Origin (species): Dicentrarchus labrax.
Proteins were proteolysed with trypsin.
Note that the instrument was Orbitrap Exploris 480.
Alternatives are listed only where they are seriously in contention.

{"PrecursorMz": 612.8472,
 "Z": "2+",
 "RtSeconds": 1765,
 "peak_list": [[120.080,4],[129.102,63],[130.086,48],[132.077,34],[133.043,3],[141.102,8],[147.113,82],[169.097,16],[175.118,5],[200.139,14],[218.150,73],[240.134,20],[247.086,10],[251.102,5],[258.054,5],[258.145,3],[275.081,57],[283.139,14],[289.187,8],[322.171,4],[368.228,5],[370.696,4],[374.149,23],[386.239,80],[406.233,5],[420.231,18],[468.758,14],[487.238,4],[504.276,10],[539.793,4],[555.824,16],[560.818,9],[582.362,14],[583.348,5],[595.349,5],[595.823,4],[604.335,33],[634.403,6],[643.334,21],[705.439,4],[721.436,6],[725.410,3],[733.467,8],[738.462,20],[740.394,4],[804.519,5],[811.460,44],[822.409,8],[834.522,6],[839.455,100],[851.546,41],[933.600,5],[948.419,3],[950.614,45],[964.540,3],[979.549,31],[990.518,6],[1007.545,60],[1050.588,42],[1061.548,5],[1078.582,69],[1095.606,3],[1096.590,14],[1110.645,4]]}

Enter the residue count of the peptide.
Number of residues: 11.

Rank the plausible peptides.
NC[+57.0215]VIRPVPAAK, very strong

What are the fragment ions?
* 129.10 = y1-H2O
* 130.09 = y1-NH3
* 133.04 = immonium C(cam)
* 141.10 = int PA-CO
* 147.11 = y1
* 169.10 = int PA
* 200.14 = y2-H2O
* 218.15 = y2
* 240.13 = int PAA
* 247.09 = a2
* 258.05 = b2-NH3
* 275.08 = b2
* 289.19 = y3
* 322.17 = b5++
* 368.23 = y4-H2O
* 370.70 = b6++
* 374.15 = b3
* 386.24 = y4
* 420.23 = b7++
* 468.76 = b8++
* 487.24 = b4
* 504.28 = b9++
* 539.79 = b10++
* 555.82 = y10++
* 582.36 = y6
* 604.34 = p-NH3++
* 643.33 = b5
* 721.44 = y7-NH3
* 738.46 = y7
* 740.39 = b6
* 811.46 = a7
* 834.52 = y8-NH3
* 839.46 = b7
* 851.55 = y8
* 950.61 = y9
* 979.55 = a9
* 990.52 = b9-NH3
* 1007.55 = b9
* 1050.59 = a10
* 1061.55 = b10-NH3
* 1078.58 = b10
* 1110.65 = y10